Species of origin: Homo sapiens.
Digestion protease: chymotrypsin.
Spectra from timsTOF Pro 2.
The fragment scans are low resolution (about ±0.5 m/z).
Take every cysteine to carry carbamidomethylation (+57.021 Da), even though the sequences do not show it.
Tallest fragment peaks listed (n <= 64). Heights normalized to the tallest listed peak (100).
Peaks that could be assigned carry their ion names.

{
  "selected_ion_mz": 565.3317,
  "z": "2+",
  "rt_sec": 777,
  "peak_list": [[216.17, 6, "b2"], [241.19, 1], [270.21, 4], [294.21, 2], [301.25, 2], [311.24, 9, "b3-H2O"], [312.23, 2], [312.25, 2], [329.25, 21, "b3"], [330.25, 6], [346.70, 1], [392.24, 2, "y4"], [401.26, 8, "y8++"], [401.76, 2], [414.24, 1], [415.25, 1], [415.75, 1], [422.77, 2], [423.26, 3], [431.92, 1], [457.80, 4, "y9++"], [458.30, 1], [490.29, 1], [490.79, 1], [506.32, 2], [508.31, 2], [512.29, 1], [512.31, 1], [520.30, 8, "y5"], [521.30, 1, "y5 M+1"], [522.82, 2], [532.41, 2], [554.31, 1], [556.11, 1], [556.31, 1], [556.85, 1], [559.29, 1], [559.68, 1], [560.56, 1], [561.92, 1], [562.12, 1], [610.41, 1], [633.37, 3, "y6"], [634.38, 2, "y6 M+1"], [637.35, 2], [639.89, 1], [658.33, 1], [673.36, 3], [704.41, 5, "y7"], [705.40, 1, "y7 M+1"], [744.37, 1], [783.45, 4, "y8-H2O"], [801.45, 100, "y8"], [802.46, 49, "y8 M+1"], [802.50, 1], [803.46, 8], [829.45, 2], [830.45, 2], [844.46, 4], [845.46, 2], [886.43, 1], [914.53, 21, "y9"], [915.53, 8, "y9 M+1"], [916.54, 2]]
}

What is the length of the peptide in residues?
11 residues in total.

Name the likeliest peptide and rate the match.
SKIPALQGSTK (prob. 98%)

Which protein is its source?
Isoform 4 of Microtubule-associated protein 2 (MAP2, P11137-4), residues 177 to 187.

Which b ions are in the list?
b2 and b3.

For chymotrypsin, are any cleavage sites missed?
Missed sites: 1, after L6.

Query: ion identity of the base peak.
The annotation at m/z 801.45 is y8, which stands for the last 8 residues (PALQGSTK), charge 1+.